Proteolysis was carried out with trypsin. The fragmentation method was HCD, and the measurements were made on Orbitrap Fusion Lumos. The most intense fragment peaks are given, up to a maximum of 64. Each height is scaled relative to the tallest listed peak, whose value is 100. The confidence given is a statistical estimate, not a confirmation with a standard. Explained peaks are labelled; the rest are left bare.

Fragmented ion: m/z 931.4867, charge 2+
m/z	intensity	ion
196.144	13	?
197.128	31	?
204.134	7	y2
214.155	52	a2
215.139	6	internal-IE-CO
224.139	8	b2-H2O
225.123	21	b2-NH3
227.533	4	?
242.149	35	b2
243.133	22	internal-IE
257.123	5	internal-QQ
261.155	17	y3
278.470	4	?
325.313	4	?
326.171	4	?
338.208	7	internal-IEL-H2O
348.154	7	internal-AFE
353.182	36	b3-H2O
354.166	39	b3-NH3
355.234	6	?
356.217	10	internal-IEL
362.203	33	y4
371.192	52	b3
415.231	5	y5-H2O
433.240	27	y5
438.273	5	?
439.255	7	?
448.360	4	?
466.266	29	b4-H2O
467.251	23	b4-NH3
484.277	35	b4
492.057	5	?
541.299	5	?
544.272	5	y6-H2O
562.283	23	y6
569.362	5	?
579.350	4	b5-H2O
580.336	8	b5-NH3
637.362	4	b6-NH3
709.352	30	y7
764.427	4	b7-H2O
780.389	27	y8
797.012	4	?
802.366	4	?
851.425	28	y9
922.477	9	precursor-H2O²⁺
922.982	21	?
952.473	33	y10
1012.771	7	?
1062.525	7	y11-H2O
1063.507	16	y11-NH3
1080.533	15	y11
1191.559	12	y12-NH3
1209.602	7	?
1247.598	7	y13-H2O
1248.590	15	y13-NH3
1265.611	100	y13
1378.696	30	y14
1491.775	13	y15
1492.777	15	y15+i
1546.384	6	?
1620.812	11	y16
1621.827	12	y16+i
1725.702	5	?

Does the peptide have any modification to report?
Negative.

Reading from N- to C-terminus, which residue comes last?
The residue is lysine (K).

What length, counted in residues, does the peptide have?
Residues: 18.

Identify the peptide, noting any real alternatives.
  QIELLGQQTAAFEATGGK, probability 0.99

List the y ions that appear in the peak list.
y2, y3, y4, y5, y6, y7, y8, y9, y10, y11, y13, y14, y15 and y16.

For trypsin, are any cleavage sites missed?
None present.